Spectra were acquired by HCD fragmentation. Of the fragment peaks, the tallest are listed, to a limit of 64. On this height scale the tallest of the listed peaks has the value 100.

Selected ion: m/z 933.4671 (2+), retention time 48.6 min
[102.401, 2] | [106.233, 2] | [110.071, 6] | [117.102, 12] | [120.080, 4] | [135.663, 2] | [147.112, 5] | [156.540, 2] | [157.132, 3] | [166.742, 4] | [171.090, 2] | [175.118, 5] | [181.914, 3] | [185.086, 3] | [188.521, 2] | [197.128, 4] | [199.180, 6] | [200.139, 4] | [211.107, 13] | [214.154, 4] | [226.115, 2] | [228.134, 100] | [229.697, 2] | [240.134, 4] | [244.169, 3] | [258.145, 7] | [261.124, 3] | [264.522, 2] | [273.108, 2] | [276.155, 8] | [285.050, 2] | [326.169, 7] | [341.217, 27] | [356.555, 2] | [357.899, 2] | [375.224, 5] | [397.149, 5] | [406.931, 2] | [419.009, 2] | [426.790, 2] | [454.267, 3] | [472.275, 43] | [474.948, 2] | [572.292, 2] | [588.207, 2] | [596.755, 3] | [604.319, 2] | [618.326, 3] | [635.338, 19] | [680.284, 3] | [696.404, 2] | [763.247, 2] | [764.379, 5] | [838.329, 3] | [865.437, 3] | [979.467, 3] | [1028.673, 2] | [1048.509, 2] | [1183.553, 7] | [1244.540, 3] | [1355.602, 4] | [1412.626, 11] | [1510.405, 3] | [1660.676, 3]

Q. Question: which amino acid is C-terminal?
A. K = lysine.

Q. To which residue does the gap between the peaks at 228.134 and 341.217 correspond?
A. A difference of 113.083 is observed; it matches leucine or isoleucine (L/I), residue mass 113.084.

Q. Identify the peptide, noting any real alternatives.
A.
1. VQILGGN(deam)GFNTEYPVEK - 99%

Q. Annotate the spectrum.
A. {"y(1)": 147.112, "y(2)": 276.155, "y(3)": 375.224, "y(4)": 472.275, "y(5)": 635.338, "y(6)": 764.379, "y(8)": 979.467, "y(10)": 1183.553, "y(12)": 1355.602, "y(13)": 1412.626, "b(2)": 228.134, "b(3)": 341.217, "y(2)-H2O": 258.145, "y(4)-H2O": 454.267, "b(2)-NH3": 211.107, "a(2)": 200.139, "internal PV": 197.128, "internal YP": 261.124, "internal PVE": 326.169, "Imm-F": 120.080}

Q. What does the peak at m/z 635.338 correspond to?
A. m/z 635.338 = y(5); the last 5 residues (YPVEK), charge 1+.